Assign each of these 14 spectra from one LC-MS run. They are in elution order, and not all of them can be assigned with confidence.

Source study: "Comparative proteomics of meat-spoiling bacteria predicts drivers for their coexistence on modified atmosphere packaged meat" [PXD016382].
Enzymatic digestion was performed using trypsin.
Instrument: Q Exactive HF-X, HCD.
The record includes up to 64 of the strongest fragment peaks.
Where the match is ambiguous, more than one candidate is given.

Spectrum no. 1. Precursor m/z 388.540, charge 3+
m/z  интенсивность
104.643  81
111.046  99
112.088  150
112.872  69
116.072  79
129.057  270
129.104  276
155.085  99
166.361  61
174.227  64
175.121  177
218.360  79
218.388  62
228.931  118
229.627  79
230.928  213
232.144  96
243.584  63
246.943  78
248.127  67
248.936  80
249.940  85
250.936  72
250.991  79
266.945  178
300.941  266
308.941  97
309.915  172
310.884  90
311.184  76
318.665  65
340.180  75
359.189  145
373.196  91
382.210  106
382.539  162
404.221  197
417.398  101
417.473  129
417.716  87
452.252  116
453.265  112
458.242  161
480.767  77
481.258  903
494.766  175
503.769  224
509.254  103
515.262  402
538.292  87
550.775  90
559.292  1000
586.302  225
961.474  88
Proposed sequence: not identified

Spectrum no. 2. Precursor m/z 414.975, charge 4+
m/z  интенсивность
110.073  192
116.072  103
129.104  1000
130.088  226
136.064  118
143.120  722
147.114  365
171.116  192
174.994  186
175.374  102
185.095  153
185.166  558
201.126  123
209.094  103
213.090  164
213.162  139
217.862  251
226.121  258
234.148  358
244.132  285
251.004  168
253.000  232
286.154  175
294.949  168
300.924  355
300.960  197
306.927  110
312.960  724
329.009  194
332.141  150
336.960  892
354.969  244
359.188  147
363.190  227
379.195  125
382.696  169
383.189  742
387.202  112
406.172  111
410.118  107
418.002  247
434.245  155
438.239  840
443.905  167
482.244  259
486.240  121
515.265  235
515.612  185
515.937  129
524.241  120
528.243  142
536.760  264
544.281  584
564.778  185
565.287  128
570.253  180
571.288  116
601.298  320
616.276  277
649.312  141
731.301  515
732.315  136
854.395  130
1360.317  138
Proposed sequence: LVDKNPDQRVEESK
Reliability: 0.99
Alternative assignments: none close
Modifications: none
Intensity explained: 36%
Bond coverage: 9 of 13
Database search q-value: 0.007
Peak annotations: 129.104 y1-18, 130.088 y1-17, 147.114 y1, 185.166 a2, 213.162 b2, 234.148 y2, 363.190 y3, 383.189 b7-17^2+, 438.239 y7^2+, 443.905 y11^3+, 482.244 y12^3+, 515.265 y13^3+, 544.281 y9^2+, 601.298 y10^2+

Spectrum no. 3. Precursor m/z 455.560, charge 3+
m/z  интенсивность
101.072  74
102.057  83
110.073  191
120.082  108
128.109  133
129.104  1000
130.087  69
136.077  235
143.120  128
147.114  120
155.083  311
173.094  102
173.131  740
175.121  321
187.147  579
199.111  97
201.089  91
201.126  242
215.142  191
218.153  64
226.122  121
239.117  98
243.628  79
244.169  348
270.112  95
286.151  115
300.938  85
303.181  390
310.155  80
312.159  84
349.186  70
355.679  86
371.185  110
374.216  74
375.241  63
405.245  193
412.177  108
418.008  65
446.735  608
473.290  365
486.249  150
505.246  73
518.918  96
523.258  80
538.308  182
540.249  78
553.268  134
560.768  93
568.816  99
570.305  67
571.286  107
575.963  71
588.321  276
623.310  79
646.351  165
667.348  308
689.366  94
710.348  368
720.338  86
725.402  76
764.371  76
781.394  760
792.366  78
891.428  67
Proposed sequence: unknown

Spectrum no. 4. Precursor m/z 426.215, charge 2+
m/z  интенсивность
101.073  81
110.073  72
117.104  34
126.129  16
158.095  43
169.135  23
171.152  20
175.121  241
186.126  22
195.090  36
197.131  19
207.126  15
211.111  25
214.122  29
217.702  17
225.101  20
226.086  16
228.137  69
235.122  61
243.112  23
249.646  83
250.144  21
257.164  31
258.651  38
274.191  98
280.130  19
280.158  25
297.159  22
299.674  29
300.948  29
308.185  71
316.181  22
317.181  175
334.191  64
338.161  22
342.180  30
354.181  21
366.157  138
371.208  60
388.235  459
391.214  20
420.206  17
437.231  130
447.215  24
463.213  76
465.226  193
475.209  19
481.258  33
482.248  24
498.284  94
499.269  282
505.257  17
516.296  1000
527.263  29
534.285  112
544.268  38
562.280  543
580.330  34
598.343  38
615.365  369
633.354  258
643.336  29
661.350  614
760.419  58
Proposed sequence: no peptide assigned

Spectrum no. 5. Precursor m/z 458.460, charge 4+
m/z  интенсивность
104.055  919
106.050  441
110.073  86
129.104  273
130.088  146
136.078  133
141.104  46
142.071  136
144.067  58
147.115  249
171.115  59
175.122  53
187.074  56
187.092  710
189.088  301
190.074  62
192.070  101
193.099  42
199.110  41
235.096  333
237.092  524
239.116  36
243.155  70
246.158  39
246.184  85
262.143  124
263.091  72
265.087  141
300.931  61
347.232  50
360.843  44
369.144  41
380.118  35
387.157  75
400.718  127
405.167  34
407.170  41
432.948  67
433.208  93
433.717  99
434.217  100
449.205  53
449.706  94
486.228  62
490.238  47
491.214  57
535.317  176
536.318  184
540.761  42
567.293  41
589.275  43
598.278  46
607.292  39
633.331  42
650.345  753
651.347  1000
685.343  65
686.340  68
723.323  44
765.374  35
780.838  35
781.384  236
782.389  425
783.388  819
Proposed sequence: not identified

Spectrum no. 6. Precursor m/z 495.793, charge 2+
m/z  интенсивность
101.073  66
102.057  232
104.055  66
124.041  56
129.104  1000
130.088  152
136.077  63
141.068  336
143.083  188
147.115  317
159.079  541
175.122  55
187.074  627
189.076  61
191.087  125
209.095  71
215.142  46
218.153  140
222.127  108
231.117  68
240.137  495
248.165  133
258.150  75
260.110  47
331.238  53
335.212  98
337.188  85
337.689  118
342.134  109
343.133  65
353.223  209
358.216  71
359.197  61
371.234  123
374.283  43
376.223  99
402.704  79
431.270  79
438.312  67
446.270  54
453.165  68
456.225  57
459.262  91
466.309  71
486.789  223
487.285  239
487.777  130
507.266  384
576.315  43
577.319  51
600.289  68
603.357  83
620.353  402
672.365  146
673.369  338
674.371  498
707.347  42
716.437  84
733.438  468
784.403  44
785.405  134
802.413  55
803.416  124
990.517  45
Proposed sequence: EKLIMQTK
Reliability: 0.99
Alternative assignments: none close
Modifications: none
Intensity explained: 46%
Bond coverage: 7 of 7
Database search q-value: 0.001
Peak annotations: 101.073 imm. Q, 102.057 a1, 104.055 imm. M, 129.104 y1-18, 130.088 y1-17, 147.115 y1, 240.137 b2-18, 248.165 y2, 258.150 b2, 353.223 b3-18, 358.216 y6-18^2+, 359.197 y3-17, 371.234 b3, 376.223 y3, 431.270 y7^2+, 466.309 b4-18, 486.789 precursor-18^2+, 507.266 y4, 620.353 y5, 733.438 y6

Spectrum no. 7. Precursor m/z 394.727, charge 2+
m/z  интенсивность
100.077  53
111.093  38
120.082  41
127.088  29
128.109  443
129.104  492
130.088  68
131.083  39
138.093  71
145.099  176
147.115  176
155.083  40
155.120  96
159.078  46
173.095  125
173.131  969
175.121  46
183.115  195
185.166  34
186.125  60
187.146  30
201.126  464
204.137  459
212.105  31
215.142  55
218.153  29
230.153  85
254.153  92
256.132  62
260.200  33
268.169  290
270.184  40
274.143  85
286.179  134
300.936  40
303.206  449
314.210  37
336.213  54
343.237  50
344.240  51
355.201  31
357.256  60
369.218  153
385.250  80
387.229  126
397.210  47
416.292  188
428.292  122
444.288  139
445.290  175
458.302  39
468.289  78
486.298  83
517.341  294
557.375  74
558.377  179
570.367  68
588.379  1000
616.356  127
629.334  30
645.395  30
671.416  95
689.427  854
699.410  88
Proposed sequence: ATGMPLAK
Reliability: 0.70
Alternative assignments: none close
Peak annotations: 129.104 y1-18, 130.088 y1-17, 145.099 a2, 147.115 y1, 155.083 b2-18, 173.095 b2, 201.126 y2-17, 212.105 b3-18, 218.153 y2, 314.210 y3-17, 428.292 y4, 616.356 y6
Likely co-fragmented peptide: VTATLVGK, charge 2, m/z 394.75; its peaks: 204.137 y2, 303.206 y3, 416.292 y4, 486.298 b5, 517.341 y5, 588.379 y6, 689.427 y7

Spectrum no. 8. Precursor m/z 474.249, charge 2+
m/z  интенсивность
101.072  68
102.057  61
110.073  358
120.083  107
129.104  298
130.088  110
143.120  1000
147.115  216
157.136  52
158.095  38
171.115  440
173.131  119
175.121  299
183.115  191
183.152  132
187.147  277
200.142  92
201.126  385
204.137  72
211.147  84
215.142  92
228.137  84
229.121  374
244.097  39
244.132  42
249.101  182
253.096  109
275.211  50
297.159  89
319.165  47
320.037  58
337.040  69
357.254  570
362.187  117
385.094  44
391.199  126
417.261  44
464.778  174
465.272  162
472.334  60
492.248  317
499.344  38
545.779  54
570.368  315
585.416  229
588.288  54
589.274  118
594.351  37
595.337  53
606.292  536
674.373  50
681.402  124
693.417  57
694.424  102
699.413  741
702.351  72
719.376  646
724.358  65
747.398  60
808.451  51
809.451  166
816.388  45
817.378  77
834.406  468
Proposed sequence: LDLNTSER
Reliability: 0.98
Alternative assignments: none close
Modifications: none
Intensity explained: 30%
Bond coverage: 6 of 7
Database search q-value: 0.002
Peak annotations: 102.057 imm. E, 158.095 y1-17, 175.121 y1, 201.126 a2, 229.121 b2, 391.199 y3, 492.248 y4, 606.292 y5, 702.351 y6-17, 719.376 y6, 816.388 y7-18, 817.378 y7-17, 834.406 y7

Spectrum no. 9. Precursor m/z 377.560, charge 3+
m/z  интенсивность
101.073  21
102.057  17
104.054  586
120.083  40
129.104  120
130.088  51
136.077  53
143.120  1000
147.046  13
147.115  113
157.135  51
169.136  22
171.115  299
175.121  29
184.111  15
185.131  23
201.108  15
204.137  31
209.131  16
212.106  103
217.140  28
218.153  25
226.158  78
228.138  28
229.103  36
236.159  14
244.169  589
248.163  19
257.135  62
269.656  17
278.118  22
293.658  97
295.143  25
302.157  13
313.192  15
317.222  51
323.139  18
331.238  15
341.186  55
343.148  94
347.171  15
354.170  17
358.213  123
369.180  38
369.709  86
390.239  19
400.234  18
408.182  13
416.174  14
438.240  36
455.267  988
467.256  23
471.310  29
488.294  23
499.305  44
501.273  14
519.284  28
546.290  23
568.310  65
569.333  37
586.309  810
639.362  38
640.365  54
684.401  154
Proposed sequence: GRVSVLEAATK
Reliability: 0.90
Alternative assignments: none close
Modifications: none
Intensity explained: 7%
Bond coverage: 6 of 10
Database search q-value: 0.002
Peak annotations: 102.057 imm. E, 129.104 y1-18, 130.088 y1-17, 147.115 y1, 248.163 y2, 390.239 y4, 400.234 b4, 471.310 a5, 499.305 b5, 501.273 y5-18, 519.284 y5

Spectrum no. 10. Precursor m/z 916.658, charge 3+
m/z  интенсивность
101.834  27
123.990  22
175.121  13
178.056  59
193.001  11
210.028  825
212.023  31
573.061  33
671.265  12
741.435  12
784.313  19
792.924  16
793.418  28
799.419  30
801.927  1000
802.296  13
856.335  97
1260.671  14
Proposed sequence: none found

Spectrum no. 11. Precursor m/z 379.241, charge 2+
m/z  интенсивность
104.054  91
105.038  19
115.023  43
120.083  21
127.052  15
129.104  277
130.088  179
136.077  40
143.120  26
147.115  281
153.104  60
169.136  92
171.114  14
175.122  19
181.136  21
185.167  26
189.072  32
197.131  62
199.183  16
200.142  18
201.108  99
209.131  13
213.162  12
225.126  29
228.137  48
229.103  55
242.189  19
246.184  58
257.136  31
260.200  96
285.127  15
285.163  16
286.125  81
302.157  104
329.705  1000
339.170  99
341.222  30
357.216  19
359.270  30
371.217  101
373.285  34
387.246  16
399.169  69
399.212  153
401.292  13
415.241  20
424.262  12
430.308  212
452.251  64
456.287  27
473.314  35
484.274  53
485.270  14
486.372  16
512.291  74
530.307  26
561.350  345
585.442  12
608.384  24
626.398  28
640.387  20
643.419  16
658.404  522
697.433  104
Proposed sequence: VPMGLLK
Reliability: 0.95
Alternative assignments: none close
Modifications: none
Intensity explained: 73%
Bond coverage: 6 of 6
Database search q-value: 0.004
Peak annotations: 104.054 imm. M, 129.104 y1-18, 130.088 y1-17, 143.120 int(GL-28), 147.115 y1, 169.136 a2, 171.114 int(GL), 189.072 int(MG), 197.131 b2, 201.108 int(PM-28), 229.103 int(PM), 242.189 y2-18, 260.200 y2, 286.125 int(PMG), 302.157 int(MGL), 329.705 y6^2+, 373.285 y3, 399.212 int(PMGL), 415.241 int(MGLL), 430.308 y4, 561.350 y5, 658.404 y6

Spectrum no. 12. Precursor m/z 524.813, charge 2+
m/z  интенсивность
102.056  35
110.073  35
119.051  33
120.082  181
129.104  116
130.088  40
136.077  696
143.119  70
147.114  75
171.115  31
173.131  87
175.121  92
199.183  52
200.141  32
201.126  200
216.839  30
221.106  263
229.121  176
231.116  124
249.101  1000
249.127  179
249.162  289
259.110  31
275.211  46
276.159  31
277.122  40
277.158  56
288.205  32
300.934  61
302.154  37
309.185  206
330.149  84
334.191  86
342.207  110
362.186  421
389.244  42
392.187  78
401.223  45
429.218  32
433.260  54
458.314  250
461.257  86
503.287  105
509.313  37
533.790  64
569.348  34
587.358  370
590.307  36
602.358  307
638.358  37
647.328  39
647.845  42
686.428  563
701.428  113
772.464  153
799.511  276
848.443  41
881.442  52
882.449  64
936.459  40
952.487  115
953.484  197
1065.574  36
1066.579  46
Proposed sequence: IYLGVLNEK
Reliability: 0.65
Alternative assignments: none close
Peak annotations: 102.056 imm. E, 129.104 y1-18, 130.088 y1-17, 136.077 imm. Y, 147.114 y1, 249.162 a2, 276.159 y2, 277.158 b2, 503.287 y4, 602.358 y5, 772.464 y7
Likely co-fragmented peptide: YLDLIANEESFKK, charge 3, m/z 523.95; its peaks: 275.211 y2, 392.187 b3, 509.313 y4, 638.358 y5, 881.442 y7, 952.487 y8, 1065.574 y9

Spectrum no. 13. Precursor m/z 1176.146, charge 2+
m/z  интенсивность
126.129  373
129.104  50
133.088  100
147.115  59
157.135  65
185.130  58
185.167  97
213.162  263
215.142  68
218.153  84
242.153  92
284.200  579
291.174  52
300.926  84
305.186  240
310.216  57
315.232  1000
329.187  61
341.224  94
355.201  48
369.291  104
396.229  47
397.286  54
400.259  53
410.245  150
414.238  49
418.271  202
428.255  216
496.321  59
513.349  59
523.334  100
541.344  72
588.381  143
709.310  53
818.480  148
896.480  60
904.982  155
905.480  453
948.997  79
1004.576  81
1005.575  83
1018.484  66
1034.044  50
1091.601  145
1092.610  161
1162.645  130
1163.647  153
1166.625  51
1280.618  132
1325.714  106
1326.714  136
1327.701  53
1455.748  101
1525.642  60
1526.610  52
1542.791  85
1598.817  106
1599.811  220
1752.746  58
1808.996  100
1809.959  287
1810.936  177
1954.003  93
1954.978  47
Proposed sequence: not identified

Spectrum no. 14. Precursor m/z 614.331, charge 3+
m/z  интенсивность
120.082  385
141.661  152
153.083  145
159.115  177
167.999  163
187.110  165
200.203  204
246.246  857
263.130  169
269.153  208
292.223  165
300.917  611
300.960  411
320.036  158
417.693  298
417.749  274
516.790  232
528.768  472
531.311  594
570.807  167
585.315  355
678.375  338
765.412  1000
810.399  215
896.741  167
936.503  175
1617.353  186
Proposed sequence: unknown